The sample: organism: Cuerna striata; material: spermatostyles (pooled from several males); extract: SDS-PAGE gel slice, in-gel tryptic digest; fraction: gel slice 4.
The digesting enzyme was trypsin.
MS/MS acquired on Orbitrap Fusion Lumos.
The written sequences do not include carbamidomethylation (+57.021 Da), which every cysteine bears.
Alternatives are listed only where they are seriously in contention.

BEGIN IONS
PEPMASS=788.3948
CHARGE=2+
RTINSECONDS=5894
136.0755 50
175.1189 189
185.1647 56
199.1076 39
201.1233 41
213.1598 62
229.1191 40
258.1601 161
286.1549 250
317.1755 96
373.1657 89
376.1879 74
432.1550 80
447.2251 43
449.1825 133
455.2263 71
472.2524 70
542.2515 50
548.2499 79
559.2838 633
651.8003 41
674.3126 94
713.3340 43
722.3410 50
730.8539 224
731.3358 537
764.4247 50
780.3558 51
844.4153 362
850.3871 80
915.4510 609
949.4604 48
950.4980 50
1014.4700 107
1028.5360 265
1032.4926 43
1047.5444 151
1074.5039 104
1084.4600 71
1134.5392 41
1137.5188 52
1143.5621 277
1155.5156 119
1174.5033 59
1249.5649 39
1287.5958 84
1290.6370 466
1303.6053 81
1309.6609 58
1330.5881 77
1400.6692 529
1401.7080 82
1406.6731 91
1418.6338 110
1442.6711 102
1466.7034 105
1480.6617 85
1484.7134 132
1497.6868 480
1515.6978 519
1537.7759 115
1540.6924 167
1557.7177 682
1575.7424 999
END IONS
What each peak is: 175.1189 (y1 +R), 472.2524 (y4 +PAE), 559.2838 (y5 +S), 674.3126 (y6 +D), 731.3358 (y7 +G), 844.4153 (y8 +I), 915.4510 (y9 +A), 1028.5360 (y10 +I), 1143.5621 (y11 +D), 1290.6370 (y12 +F), 286.1549 (b2 +VW), 548.2499 (b4 +FD), 455.2263 (y4-NH3), 542.2515 (y5-NH3), 258.1601 (a2), 376.1879 (internal FDI), 447.2251 (internal FDIA), 449.1825 (internal WFD)
Likeliest peptide: VWFDIAIGDSPAER
Probability: 99%
Mods: none
Chemical formula: C72H106N18O22
Calculated mass: 1574.7729 Da
Explained intensity: 40%
Bonds covered: 10 of 13
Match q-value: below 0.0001
Neutral mass: 1574.775 Da